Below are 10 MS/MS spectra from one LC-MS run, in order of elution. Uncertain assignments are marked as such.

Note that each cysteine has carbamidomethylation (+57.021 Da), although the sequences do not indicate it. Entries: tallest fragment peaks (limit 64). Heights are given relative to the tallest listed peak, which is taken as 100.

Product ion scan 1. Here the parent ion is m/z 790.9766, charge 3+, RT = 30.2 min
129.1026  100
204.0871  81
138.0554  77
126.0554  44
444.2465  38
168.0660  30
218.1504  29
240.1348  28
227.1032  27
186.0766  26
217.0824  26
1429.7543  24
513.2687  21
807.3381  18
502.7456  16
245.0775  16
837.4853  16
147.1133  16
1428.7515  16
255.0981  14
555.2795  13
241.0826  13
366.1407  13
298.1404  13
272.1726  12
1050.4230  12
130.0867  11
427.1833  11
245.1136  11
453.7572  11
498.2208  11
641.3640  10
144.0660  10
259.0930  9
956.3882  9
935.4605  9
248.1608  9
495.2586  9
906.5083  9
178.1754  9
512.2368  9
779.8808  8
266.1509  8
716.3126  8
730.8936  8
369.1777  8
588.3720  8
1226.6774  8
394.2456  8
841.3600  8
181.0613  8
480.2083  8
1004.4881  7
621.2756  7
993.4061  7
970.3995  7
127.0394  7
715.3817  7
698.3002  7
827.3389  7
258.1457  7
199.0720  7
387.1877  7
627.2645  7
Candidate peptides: {"DESEDTKEEEEGGEGEEEDTK": 0.90}
Fragment assignments: 129.1026 (y1-H2O), 130.0867 (y1-NH3), 147.1133 (y1), 217.0824 (a2), 245.0775 (b2), 248.1608 (y2), 621.2756 (y5), 807.3381 (y7), 993.4061 (y9), 1050.4230 (y10)

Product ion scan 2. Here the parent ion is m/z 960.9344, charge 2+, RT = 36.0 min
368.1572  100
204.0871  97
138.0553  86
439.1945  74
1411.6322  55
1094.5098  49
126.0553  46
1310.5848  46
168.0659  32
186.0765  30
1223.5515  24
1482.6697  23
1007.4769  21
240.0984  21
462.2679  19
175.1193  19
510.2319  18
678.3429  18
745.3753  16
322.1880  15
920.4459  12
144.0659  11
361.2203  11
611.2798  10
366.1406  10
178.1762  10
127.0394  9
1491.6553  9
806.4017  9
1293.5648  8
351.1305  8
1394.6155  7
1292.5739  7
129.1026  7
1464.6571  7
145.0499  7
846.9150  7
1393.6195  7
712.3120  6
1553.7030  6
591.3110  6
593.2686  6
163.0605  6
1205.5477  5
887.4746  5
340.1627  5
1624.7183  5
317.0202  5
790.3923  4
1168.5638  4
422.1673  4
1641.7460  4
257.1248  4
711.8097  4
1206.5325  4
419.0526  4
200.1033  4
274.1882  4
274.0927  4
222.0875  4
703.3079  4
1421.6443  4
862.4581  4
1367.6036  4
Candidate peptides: {"(pyro)-QQQAATSESSNQSETSVR": 0.99}
Fragment assignments: 175.1193 (y1), 200.1033 (internal QA), 222.0875 (b2-H2O), 240.0984 (b2), 257.1248 (internal QQ), 274.1882 (y2), 340.1627 (a3), 351.1305 (b3-NH3), 361.2203 (y3), 368.1572 (b3), 422.1673 (b4-NH3), 439.1945 (b4), 462.2679 (y4), 510.2319 (b5), 591.3110 (y5), 593.2686 (b6-H2O), 611.2798 (b6), 678.3429 (y6), 806.4017 (y7), 920.4459 (y8), 1007.4769 (y9), 1094.5098 (y10), 1205.5477 (y11-H2O), 1206.5325 (y11-NH3), 1223.5515 (y11), 1292.5739 (y12-H2O), 1293.5648 (y12-NH3), 1310.5848 (y12), 1393.6195 (y13-H2O), 1394.6155 (y13-NH3), 1411.6322 (y13), 1464.6571 (y14-H2O), 1482.6697 (y14), 1553.7030 (y15)

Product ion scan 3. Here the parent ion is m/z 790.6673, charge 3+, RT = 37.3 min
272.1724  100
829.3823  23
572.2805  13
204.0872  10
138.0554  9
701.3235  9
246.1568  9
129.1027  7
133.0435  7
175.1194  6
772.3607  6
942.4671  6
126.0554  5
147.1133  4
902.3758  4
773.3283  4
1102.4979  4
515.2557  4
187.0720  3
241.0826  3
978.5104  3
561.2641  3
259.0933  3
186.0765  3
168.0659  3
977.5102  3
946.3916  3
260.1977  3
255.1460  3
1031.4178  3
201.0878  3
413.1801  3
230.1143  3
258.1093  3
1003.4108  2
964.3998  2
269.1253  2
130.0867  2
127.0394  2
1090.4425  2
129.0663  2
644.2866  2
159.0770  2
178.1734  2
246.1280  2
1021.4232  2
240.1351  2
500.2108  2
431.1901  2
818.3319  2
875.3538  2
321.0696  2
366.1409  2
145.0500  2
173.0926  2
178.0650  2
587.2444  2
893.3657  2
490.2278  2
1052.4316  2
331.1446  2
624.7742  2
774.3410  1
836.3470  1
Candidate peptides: {"GATGGSSSSGSGAGSCCLGAEGGADPR": 0.99}
Fragment assignments: 129.0663 (b2), 133.0435 (imm C(cam)), 159.0770 (internal TG), 173.0926 (internal AT), 175.1194 (y1), 187.0720 (internal EG), 201.0878 (internal AE), 230.1143 (b3), 255.1460 (y2-NH3), 258.1093 (internal GAE), 269.1253 (b4-H2O), 272.1724 (y2), 321.0696 (internal CC), 331.1446 (internal CLG), 413.1801 (b6-H2O), 431.1901 (b6), 500.2108 (b7-H2O), 515.2557 (y5), 572.2805 (y6), 587.2444 (b8-H2O), 701.3235 (y7), 772.3607 (y8), 818.3319 (b11-H2O), 829.3823 (y9), 836.3470 (b11), 875.3538 (b12-H2O), 893.3657 (b12), 942.4671 (y10), 946.3916 (b13-H2O), 964.3998 (b13), 1003.4108 (b14-H2O), 1021.4232 (b14), 1090.4425 (b15-H2O), 1102.4979 (y11)

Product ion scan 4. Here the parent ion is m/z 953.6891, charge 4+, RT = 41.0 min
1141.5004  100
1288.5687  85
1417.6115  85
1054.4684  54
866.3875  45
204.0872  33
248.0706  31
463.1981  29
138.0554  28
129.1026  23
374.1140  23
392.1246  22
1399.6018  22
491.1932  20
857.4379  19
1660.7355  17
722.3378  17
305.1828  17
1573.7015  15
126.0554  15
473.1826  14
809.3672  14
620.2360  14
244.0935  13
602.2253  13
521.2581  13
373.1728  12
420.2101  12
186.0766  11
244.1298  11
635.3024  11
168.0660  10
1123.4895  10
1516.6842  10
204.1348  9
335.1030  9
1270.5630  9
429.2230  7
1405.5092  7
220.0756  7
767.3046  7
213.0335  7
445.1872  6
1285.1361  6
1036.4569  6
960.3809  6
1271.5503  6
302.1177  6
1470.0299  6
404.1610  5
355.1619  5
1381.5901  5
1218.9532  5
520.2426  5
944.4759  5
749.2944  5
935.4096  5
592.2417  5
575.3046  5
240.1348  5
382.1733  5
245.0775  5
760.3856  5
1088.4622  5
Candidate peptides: {"(ac)-MNCSTPGLPVHHQLPESTQTHEFSTSGSSNTDTGK": 0.90}
Fragment assignments: 129.1026 (y1-H2O), 204.1348 (y2), 220.0756 (internal CS-CO), 248.0706 (internal CS), 305.1828 (y3), 420.2101 (y4), 521.2581 (y5), 635.3024 (y6), 722.3378 (y7), 809.3672 (y8), 866.3875 (y9), 935.4096 (y10-H2O), 1036.4569 (y11-H2O), 1054.4684 (y11), 1123.4895 (y12-H2O), 1141.5004 (y12), 1270.5630 (y13-H2O), 1271.5503 (y13-NH3), 1288.5687 (y13), 1399.6018 (y14-H2O), 1417.6115 (y14)

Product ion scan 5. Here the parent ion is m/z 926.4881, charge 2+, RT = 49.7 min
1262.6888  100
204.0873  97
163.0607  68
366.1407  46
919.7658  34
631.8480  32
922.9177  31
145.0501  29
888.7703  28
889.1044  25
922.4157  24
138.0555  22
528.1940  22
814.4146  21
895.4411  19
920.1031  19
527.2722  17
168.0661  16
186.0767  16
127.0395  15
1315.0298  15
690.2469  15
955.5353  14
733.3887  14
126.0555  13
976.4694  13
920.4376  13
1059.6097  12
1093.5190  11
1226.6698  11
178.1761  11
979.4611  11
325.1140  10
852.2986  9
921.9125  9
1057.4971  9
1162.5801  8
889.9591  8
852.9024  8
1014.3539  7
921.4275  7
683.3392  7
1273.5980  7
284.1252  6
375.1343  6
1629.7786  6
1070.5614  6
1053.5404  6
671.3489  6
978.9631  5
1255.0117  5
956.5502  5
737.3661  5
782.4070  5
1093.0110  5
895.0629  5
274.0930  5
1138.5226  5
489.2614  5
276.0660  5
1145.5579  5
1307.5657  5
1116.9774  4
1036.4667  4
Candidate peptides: {"(pyro)-QTAASAGLVDAPAPSAASRK": 0.60}
Fragment assignments: 284.1252 (b3), 527.2722 (y11-NH3^2), 683.3392 (b8), 782.4070 (b9), 955.5353 (y10), 1053.5404 (y11-NH3), 1070.5614 (y11)

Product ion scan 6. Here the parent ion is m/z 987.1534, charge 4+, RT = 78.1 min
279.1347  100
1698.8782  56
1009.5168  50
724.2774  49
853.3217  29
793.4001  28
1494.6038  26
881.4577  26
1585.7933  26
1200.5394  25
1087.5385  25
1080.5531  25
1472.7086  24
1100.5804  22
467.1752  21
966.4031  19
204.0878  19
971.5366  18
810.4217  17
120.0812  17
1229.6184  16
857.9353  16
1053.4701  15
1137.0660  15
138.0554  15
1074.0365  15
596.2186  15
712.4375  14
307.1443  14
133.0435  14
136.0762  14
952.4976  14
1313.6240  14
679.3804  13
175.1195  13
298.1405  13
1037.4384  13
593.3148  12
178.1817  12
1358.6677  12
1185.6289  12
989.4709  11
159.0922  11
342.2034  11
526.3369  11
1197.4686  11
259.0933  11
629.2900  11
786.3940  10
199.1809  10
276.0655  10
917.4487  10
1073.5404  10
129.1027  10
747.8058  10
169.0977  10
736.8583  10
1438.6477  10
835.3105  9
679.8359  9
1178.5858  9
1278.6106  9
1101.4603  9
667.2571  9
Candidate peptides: {"LLDPPECGNGFIETGEECDCGTPAECALEGAECCK": 0.90}
Fragment assignments: 120.0812 (imm F), 129.1027 (y1-H2O), 133.0435 (imm C(cam)), 199.1809 (a2), 298.1405 (internal PAE), 307.1443 (y2), 342.2034 (b3), 467.1752 (y3), 596.2186 (y4), 667.2571 (y5), 724.2774 (y6), 747.8058 (y13^2), 835.3105 (y7-H2O), 853.3217 (y7), 966.4031 (y8), 1037.4384 (y9), 1053.4701 (b10), 1197.4686 (y10), 1200.5394 (b11), 1313.6240 (b12), 1494.6038 (y13)
Probable co-eluting peptide: IRDEDKESTFGYVHGVSGPVVTACDM(ox)AGAAMYELVR, charge 4, m/z 987.47; its peaks: 175.1195 (y1), 629.2900 (b5), 679.3804 (y5), 810.4217 (y6), 881.4577 (y7), 952.4976 (y8), 1009.5168 (y9), 1080.5531 (y10)

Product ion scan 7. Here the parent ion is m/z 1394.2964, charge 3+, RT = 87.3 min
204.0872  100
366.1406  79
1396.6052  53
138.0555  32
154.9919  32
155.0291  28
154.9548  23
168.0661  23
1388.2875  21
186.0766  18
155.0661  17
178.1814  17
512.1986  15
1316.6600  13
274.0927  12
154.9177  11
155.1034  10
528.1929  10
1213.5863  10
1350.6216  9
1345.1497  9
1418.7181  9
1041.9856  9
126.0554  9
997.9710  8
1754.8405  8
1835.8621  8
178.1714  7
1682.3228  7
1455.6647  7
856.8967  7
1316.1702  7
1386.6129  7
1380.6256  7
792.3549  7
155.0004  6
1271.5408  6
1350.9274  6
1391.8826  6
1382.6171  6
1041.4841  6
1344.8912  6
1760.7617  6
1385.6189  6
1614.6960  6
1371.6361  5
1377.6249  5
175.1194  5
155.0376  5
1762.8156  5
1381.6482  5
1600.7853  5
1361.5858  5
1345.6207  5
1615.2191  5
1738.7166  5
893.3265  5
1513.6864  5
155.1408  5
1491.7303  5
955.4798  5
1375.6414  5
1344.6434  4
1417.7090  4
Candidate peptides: {"EVSEAFTSTGFDCHTSPVFSPANPESSIEDCLAHLGER": 0.60}
Fragment assignments: 175.1194 (y1), 856.8967 (y15^2), 955.4798 (y8), 997.9710 (y18^2), 1041.4841 (y19^2), 1041.9856 (y19^2 M+1), 1271.5408 (b12), 1375.6414 (y25^2), 1381.6482 (y12-H2O), 1388.2875 (parent-H2O^3), 1455.6647 (y26^2), 1615.2191 (y29^2), 1738.7166 (b16-H2O)

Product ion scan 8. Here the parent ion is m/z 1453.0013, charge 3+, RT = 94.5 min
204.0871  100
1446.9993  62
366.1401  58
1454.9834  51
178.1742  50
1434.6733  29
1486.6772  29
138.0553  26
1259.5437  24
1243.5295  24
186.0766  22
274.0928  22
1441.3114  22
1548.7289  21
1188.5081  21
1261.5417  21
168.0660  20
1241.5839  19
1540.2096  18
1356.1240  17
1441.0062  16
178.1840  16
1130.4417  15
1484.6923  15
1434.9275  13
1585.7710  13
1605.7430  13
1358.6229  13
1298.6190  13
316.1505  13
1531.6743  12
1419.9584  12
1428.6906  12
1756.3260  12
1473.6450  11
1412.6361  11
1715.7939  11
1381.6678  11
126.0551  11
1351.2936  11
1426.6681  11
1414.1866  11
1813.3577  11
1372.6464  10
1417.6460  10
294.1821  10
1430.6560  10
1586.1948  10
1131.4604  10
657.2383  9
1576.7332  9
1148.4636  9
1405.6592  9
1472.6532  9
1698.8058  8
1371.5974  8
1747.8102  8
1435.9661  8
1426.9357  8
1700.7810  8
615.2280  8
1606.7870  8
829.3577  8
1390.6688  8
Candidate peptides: {"(pyro)-QIADFM(ox)ASTSHAVFPTSSMNFSMM(ox)TPINDLHTADSLNLAK": 0.25, "(pyro)-QIADFM(ox)ASTSHAVFPTSSMNFSM(ox)MTPINDLHTADSLNLAK": 0.20, "(pyro)-QIADFM(ox)ASTSHAVFPTSSM(ox)NFSMMTPINDLHTADSLNLAK": 0.15}
Localization is not certain.
Fragment assignments under the best match: 1188.5081 (b11), 1259.5437 (b12), 1358.6229 (b13), 1417.6460 (y26-H2O^2), 1426.6681 (y26^2), 1446.9993 (parent-H2O^3), 1473.6450 (b27^2), 1576.7332 (y29-NH3^2), 1747.8102 (y32^2)

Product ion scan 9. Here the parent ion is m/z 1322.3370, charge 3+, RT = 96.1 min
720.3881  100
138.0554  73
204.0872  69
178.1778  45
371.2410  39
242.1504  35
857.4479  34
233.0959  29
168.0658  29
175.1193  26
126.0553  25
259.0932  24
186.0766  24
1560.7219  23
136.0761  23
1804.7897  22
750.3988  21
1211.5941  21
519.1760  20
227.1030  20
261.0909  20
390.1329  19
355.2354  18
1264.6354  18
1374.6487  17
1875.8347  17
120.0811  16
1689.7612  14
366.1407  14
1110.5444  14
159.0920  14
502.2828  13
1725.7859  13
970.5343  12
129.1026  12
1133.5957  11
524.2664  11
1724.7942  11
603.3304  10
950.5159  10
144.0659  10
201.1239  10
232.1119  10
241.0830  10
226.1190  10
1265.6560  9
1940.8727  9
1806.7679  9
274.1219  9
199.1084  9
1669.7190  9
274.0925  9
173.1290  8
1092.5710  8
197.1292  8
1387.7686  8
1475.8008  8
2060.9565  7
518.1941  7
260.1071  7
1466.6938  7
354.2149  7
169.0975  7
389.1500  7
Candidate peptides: {"IQLVSSTPHELSISISNVALADEGEYTCSIFTMPVR": 0.90}
Fragment assignments: 120.0811 (imm F), 136.0761 (imm Y), 175.1193 (y1), 242.1504 (b2), 354.2149 (y3-NH3), 355.2354 (b3), 371.2410 (y3), 502.2828 (y4), 603.3304 (y5), 750.3988 (y6), 950.5159 (y8), 1092.5710 (b10), 1110.5444 (y9), 1211.5941 (y10), 1374.6487 (y11), 1387.7686 (b13-H2O), 1560.7219 (y13), 1689.7612 (y14), 1804.7897 (y15), 1875.8347 (y16)

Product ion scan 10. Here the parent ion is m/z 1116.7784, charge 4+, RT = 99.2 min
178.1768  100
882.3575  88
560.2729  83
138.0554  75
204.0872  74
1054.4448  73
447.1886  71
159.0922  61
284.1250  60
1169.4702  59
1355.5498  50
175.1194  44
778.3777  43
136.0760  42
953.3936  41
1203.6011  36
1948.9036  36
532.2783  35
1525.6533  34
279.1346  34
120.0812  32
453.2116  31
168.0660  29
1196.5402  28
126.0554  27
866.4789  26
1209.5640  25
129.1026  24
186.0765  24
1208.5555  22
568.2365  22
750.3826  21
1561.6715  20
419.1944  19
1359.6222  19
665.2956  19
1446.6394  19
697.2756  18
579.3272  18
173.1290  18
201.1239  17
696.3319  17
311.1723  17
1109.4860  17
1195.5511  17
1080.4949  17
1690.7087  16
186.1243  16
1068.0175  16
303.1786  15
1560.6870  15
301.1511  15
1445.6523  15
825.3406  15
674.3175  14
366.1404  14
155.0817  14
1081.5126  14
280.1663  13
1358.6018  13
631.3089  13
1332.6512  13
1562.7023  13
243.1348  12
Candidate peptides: {"LSDSAKEM(ox)GLFSSVSQNFQSIFMEQQRMWTFPDYEAGR": 0.55}
Fragment assignments: 120.0812 (imm F), 136.0760 (imm Y), 159.0922 (imm W), 173.1290 (a2), 175.1194 (y1), 201.1239 (b2), 303.1786 (y3), 447.1886 (internal EM(ox)GL), 778.3777 (b15^2), 1080.4949 (b20^2), 1195.5511 (b11), 1196.5402 (y19^2), 1355.5498 (y11-NH3), 1446.6394 (y23-NH3^2)

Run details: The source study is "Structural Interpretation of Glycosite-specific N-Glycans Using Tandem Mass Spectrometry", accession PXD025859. Proteins reduced (DTT), alkylated (iodoacetamide), trypsin digested twice, desalted on C18/HLB; intact glycopeptides enriched by Oasis MAX and/or ZIC-HILIC in different orders; some treated with exoglycosidases; LC-MS/MS on Orbitrap Fusion Lumos with stepped collision energy. enzyme=trypsin. Spectra were recorded on Orbitrap Fusion Lumos using HCD fragmentation.